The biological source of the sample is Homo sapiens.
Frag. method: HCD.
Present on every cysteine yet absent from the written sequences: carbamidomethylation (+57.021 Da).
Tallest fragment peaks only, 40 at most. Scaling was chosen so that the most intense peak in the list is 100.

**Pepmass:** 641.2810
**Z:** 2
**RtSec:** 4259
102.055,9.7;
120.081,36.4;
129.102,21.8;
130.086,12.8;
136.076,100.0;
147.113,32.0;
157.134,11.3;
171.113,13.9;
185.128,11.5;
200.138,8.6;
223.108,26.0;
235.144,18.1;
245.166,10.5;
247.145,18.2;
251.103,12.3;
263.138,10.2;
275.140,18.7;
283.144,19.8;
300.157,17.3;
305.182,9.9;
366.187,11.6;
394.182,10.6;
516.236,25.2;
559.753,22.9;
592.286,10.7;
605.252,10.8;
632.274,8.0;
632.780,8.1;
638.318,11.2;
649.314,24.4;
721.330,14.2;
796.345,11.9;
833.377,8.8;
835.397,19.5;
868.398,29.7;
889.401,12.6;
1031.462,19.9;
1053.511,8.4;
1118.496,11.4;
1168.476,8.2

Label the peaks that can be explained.
102.055 (imm. E), 120.081 (imm. F), 129.102 (y1-H2O), 130.086 (y1-NH3), 136.076 (imm. Y), 147.113 (y1), 223.108 (a2), 251.103 (b2), 516.236 (y7++), 559.753 (y8++), 592.286 (y4), 632.274 (parent-H2O++), 632.780 (parent-H2O++ iso1), 721.330 (y5), 868.398 (y6), 1031.462 (y7), 1118.496 (y8)

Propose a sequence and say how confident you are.
* YSYFECREK | firm, 99%

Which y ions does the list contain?
y1, y4, y5, y6, y7 and y8.

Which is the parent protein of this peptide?
Nicotinamide phosphoribosyltransferase (NAMPT, P43490), residues 34 to 42.

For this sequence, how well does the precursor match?
With a calculated m/z of 641.2821, the error comes to -1.7 ppm.